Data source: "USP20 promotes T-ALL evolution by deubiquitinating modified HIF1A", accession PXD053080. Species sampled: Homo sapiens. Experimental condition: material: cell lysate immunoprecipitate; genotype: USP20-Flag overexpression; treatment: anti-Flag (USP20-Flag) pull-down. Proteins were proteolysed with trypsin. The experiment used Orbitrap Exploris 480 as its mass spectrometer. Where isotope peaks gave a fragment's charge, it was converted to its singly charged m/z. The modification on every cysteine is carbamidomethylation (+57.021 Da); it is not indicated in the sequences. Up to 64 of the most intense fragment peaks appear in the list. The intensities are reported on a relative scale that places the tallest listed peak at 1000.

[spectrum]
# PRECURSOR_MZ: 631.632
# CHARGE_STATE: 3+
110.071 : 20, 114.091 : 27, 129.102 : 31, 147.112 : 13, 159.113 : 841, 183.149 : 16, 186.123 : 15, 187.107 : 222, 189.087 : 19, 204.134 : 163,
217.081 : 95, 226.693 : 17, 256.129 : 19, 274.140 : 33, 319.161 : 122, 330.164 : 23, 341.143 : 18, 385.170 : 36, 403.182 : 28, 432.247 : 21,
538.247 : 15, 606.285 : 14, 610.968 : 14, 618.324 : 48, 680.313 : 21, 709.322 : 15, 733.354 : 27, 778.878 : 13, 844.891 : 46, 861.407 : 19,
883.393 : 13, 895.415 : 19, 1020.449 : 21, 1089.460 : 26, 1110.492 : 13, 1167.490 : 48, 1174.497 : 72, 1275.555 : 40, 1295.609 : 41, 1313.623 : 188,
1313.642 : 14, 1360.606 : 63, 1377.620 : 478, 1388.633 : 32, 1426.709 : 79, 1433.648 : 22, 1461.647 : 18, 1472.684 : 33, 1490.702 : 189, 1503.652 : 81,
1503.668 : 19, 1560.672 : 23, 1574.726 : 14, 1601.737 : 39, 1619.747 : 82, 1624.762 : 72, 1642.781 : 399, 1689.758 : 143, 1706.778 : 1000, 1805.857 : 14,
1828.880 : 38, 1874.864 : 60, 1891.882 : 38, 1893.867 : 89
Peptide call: VSSQQCLSGVCKGEEPK
Probability correct: 60%
Measured neutral mass: 1891.874 Da
What each peak is: y1-H2O at 129.102, y1 at 147.112, a2 at 159.113, int(KG) at 186.123, b2 at 187.107, b3-H2O at 256.129, b3 at 274.140, b4-NH3 at 385.170, y15-H2O++ at 844.891, b14-NH3 at 1503.652, y14-H2O at 1601.737, y14 at 1619.747, y15-NH3 at 1689.758, y15 at 1706.778